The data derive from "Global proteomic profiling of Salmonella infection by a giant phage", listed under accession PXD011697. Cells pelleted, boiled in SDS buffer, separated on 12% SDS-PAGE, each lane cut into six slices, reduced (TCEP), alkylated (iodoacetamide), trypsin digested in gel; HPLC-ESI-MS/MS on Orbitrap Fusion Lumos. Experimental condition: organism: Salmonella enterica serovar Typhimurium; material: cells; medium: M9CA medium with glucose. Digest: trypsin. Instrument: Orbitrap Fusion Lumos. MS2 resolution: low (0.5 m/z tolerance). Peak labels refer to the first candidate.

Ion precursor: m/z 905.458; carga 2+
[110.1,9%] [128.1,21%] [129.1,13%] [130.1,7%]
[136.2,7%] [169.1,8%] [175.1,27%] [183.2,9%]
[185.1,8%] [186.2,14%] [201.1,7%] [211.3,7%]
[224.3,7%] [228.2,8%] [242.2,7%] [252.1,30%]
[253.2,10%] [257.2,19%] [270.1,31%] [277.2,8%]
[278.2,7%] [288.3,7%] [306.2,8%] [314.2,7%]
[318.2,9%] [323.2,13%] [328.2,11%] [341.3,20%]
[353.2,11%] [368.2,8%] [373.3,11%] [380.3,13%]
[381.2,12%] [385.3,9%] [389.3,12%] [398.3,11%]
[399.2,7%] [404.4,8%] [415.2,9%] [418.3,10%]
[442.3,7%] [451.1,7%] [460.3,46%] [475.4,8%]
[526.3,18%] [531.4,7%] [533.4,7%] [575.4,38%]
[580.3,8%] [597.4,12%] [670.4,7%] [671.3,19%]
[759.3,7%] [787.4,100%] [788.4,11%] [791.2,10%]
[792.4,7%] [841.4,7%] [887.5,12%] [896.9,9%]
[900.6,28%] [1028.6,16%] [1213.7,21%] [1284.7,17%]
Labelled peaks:
* 175.1 = y1 +R
* 288.3 = y2 +L
* 389.3 = y3 +T
* 460.3 = y4 +A
* 575.4 = y5 +D
* 787.4 = y7 +PD
* 900.6 = y8 +L
* 1028.6 = y9 +Q
* 1213.7 = y11 +GQ
* 1284.7 = y12 +A
* 270.1 = b2 +[Acetyl]-LN
* 341.3 = b3 +A
* 398.3 = b4 +G
* 526.3 = b5 +Q
* 597.4 = b6 +A
* 442.3 = y4-H2O
* 252.1 = b2-H2O
* 323.2 = b3-H2O
* 380.3 = b4-H2O
* 580.3 = b6-NH3
* 128.1 = a1
* 242.2 = a2
* 788.4 = y7 13C
Putative peptide: [Acetyl]-LNAGQAGQQLPDDATLR (85%)
Formula: C75H124N24O28 | Calculated monoisotopic mass: 1808.9017 Da | Share of listed intensity explained: 58% | Bond coverage: 13 of 16 | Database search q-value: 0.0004